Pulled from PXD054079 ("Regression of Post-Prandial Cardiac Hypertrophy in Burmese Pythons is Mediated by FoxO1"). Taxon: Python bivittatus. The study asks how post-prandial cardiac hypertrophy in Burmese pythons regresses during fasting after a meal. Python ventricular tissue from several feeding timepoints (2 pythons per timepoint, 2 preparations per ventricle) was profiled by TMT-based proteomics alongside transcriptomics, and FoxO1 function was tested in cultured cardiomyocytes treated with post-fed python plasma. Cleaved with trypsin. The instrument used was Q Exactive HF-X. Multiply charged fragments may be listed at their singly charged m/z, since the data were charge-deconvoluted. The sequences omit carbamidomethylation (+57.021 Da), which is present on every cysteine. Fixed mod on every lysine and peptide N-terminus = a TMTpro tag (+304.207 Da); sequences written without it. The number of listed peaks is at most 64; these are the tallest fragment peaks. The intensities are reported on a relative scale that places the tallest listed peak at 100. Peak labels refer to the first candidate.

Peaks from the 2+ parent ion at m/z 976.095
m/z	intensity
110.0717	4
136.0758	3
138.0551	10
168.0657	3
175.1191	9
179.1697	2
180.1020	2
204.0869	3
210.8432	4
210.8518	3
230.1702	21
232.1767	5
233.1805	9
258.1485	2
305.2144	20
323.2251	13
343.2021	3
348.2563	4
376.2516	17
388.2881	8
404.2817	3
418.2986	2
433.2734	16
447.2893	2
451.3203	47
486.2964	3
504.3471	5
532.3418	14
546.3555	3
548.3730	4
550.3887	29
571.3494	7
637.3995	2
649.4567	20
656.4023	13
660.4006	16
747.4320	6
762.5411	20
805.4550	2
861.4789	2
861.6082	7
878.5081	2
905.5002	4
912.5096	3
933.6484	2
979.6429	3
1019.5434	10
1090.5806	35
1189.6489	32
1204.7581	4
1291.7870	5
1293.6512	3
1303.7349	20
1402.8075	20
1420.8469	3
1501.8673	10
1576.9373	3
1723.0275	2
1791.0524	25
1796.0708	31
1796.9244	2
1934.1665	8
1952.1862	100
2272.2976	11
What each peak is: 305.2144 -> cleaved tag; 348.2563 -> a1; 376.2516 -> b1; 433.2734 -> b2; 451.3203 -> y1; 504.3471 -> a3; 532.3418 -> b3; 550.3887 -> y2; 637.3995 -> y10-H2O^2+; 649.4567 -> y3; 660.4006 -> b4; 747.4320 -> b5; 762.5411 -> y4; 861.6082 -> y5; 905.5002 -> b7; 1019.5434 -> b8; 1090.5806 -> b9; 1189.6489 -> b10; 1204.7581 -> y9; 1291.7870 -> y10
Match: AGVQSGTNAVLVVK
How sure: 0.99
Elemental formula: C74[13C]14H153N19[15N]4O25
Share of listed intensity explained: 44%
Bond coverage: 12 of 13
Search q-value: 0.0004
Precursor neutral mass: 1950.175 Da